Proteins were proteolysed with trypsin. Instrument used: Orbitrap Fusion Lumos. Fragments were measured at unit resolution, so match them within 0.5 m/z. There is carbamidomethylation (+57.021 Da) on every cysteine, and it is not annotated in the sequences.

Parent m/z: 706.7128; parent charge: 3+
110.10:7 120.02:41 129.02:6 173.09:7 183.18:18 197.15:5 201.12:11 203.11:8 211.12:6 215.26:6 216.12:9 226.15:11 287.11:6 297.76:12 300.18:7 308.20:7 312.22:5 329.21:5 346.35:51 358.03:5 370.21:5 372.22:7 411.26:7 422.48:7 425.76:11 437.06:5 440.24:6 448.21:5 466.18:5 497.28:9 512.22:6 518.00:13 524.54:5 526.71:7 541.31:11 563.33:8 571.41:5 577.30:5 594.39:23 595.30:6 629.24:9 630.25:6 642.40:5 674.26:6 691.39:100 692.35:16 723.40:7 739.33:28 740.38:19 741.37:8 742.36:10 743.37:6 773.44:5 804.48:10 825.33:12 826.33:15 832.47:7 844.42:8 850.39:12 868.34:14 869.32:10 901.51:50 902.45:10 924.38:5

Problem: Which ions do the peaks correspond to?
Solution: {"y4": 497.28, "y5 +P": 594.39, "y5++": 297.76, "y6 +P": 691.39, "y6++": 346.35, "y7 +L": 804.48, "y8 +P": 901.51, "b2 +SD": 203.11, "b3 +P": 300.18, "b5 +KL": 541.31, "b8 +PDD": 868.34, "y2-H2O": 226.15, "y5-NH3": 577.30, "b8-H2O": 850.39, "imm F": 120.02, "y5 M+1": 595.30, "y6 M+1": 692.35, "b8 M+1": 869.32, "y8 M+1": 902.45}

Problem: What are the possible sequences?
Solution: SDPKLPDDTTFPLPPPRPK
Certainty: very strong

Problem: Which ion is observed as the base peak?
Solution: The m/z 691.39 peak is y6, meaning the last 6 residues (PPPRPK), charge 1+.

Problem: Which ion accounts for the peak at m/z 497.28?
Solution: The identity of the m/z 497.28 peak is y4: the last 4 residues (PRPK), charge 1+.